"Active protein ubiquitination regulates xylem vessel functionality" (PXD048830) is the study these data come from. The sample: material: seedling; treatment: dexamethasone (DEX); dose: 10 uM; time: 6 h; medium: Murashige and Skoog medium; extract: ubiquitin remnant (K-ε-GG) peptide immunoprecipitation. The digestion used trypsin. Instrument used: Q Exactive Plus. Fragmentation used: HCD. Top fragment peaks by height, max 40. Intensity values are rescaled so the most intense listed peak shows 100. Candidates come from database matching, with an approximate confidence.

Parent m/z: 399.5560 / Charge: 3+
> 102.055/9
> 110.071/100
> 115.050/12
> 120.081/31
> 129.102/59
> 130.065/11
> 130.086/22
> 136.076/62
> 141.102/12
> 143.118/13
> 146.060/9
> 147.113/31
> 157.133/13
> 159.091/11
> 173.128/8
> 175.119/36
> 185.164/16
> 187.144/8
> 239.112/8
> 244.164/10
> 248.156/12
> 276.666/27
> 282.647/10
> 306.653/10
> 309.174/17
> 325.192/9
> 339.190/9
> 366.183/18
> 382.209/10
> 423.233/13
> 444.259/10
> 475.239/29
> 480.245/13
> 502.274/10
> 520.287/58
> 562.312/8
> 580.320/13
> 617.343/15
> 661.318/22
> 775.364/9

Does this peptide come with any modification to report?
Yes (a diglycine remnant of ubiquitin on K2).

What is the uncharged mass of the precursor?
1195.646 Da, which is the difference m/z − 1.00728 multiplied by 3.

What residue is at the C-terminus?
Arginine, written R.

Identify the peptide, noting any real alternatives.
HK[GG]SLPPTFR
Match confidence: almost certain, 98%

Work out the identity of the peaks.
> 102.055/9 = ?
> 110.071/100 = Imm-H
> 115.050/12 = ?
> 120.081/31 = Imm-F
> 129.102/59 = ?
> 130.065/11 = ?
> 130.086/22 = ?
> 136.076/62 = ?
> 141.102/12 = ?
> 143.118/13 = ?
> 146.060/9 = ?
> 147.113/31 = ?
> 157.133/13 = ?
> 159.091/11 = ?
> 173.128/8 = ?
> 175.119/36 = y1+
> 185.164/16 = ?
> 187.144/8 = ?
> 239.112/8 = ?
> 244.164/10 = ?
> 248.156/12 = ?
> 276.666/27 = ?
> 282.647/10 = ?
> 306.653/10 = ?
> 309.174/17 = y5++
> 325.192/9 = ?
> 339.190/9 = b5++
> 366.183/18 = ?
> 382.209/10 = ?
> 423.233/13 = y3+
> 444.259/10 = ?
> 475.239/29 = ?
> 480.245/13 = ?
> 502.274/10 = y4-H2O+
> 520.287/58 = y4+
> 562.312/8 = b4-H2O+
> 580.320/13 = b4+
> 617.343/15 = y5+
> 661.318/22 = ?
> 775.364/9 = ?

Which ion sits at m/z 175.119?
Identity of m/z 175.119: y1+ - the last residue (R), charge 1+.

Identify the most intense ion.
It is Imm-H at m/z 110.071: the immonium ion of histidine.

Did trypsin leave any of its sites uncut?
Missed cleavages: none.

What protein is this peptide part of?
Histone H1.2 (At2g30620, P26569), residues 95 to 103; the same sequence is also encoded elsewhere (other genes: 2).